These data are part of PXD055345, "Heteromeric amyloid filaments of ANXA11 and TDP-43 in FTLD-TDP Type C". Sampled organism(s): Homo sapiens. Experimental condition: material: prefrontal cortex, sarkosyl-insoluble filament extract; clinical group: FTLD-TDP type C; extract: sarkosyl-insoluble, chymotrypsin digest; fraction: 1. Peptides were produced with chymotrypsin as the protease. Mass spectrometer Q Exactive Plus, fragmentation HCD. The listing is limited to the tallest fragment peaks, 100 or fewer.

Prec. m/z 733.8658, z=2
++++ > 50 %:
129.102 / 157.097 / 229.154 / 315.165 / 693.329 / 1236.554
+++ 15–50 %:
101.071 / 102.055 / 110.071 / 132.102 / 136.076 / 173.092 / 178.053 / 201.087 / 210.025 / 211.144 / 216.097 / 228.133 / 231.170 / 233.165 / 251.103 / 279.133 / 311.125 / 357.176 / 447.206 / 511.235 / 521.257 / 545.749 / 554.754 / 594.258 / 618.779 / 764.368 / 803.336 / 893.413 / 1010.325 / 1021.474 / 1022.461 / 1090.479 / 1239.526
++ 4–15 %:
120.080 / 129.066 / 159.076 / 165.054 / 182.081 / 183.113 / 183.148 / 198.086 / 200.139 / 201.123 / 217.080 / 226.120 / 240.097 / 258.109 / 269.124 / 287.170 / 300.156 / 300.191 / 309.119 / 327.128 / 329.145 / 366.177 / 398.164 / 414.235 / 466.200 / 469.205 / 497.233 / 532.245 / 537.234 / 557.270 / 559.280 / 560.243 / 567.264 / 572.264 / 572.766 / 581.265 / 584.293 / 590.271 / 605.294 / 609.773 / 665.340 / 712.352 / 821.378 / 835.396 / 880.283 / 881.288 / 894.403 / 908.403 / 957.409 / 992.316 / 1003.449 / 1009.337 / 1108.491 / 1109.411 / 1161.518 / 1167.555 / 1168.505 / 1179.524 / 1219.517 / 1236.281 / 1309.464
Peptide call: GVDHGQVAEQSAGVL
Chance of being right: 0.98
Modified residues: none; Molecular formula: C61H99N19O23; Precursor error: +0.6 ppm; Matched intensity: 50%; Bonds covered: 11 of 14; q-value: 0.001; Organism: Homo sapiens; Order taken from the database: G1-V2, D3-G5
Ion assignments: 101.07 -> Imm-Q, 102.06 -> Imm-E, 110.07 -> Imm-H, 129.10 -> a2, 132.10 -> y1, 157.10 -> b2, 198.09 -> int. SAG-H2O, 216.10 -> int. SAG, 228.13 -> int. AGV, 231.17 -> y2, 300.16 -> int. VAE, 315.17 -> int. SAGV, 329.15 -> int. AEQ, 447.21 -> b9(2+), 466.20 -> b5, 511.24 -> b10(2+), 545.75 -> b11-H2O(2+), 554.75 -> b11(2+), 581.27 -> b12-H2O(2+), 590.27 -> b12(2+), 594.26 -> b6, 609.77 -> b13-H2O(2+), 618.78 -> b13(2+), 693.33 -> b7, 764.37 -> b8, 893.41 -> b9, 1003.45 -> b10-H2O, 1021.47 -> b10, 1090.48 -> b11-H2O, 1108.49 -> b11, 1161.52 -> b12-H2O, 1179.52 -> b12, 1219.52 -> b13-NH3, 1236.55 -> b13